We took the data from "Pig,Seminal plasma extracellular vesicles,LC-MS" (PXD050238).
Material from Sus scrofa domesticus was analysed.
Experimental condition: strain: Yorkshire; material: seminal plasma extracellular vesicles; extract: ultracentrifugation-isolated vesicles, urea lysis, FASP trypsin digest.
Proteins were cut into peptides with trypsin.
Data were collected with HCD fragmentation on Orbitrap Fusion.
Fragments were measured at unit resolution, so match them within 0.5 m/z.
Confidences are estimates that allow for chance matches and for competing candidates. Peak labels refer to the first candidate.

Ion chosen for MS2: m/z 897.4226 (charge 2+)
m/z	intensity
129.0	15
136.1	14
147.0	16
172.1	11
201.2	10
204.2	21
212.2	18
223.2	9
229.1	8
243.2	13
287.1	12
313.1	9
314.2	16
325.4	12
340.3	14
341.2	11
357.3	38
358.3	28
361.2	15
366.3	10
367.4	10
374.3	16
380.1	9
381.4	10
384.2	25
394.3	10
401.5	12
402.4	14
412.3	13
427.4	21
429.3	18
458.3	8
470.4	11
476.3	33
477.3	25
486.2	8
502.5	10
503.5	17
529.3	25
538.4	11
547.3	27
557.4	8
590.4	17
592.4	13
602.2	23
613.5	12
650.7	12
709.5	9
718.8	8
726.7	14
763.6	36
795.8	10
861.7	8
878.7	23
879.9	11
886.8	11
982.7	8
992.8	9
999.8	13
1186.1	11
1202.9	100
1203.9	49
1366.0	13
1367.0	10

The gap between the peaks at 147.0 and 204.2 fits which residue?
The step is 57.2; glycine (G) has residue mass 57.0 and matches it.

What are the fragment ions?
147.0  y1
204.2  y2
590.4  y5
878.7  y7
1202.9  y10
602.2  y10++
429.3  b5
592.4  b6
340.3  b4-H2O
412.3  b5-NH3
136.1  Y immonium
879.9  y7 iso1
1203.9  y10 iso1

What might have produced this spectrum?
* ADGNAYPNLC(cam)QLC(cam)IGK - 99%

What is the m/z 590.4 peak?
Peak m/z 590.4 -> y5: the last 5 residues (LCIGK), charge 1+.

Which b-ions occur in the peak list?
b5 and b6.

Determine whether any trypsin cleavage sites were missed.
No missed sites.